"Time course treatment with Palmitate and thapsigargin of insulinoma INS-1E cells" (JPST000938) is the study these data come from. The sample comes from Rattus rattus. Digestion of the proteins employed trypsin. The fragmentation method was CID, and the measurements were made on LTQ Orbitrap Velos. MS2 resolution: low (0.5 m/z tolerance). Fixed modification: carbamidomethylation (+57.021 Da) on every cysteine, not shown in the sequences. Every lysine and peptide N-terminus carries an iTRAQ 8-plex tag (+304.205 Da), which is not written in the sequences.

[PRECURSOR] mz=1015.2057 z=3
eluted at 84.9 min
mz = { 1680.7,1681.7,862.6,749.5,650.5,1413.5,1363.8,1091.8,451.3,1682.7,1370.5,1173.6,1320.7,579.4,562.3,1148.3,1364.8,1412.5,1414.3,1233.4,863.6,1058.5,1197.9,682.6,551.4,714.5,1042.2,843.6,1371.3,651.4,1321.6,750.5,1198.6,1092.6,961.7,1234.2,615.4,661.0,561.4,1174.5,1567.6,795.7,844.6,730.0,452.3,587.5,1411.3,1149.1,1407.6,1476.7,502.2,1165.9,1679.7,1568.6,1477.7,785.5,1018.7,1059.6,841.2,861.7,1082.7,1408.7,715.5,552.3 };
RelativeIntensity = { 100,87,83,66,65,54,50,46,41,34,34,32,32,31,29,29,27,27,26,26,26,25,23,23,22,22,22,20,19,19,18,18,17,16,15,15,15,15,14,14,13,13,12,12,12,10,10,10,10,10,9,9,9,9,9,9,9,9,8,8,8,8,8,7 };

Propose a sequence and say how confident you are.
FVYEGSADFSCLPTFGVIVAQK
Assignment confidence: 0.99

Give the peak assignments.
451.3: y1+ | 551.4: b2+ | 552.3: b2+ 13C | 561.4: y2-H2O+ | 562.3: y2-NH3+ | 579.4: y2+ | 650.5: y3+ | 651.4: y3+ 13C | 661.0: b9++ | 682.6: y10++ | 714.5: b3+ | 715.5: b3+ 13C | 730.0: y11-H2O++ | 749.5: y4+ | 750.5: y4+ 13C | 841.2: b12++ | 843.6: b4+ | 844.6: b4+ 13C | 862.6: y5+ or y13++ | 961.7: y6+ | 1018.7: y7+ | 1042.2: b16++ | 1058.5: b7+ | 1059.6: b7+ 13C | 1082.7: b17-H2O++ | 1091.8: b17++ | 1148.3: b18++ | 1165.9: y19++ or y8+ | 1173.6: b8+ | 1174.5: b8+ 13C | 1197.9: b19++ | 1233.4: b20++ | 1320.7: b9+ | 1321.6: b9+ 13C | 1363.8: y10+ | 1364.8: y10+ 13C | 1407.6: b10+ | 1408.7: b10+ 13C | 1567.6: b11+ | 1568.6: b11+ 13C | 1680.7: b12+ | 1681.7: b12+ 13C

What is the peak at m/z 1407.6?
The annotation at m/z 1407.6 is b10+, which stands for the first 10 residues (FVYEGSADFS), charge 1+.

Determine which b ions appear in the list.
b2, b3, b4, b7, b8, b9, b10, b11, b12, b16, b17, b18, b19 and b20.

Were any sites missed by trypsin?
The peptide contains none.

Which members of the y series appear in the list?
y1, y2, y3, y4, y6, y7 and y10.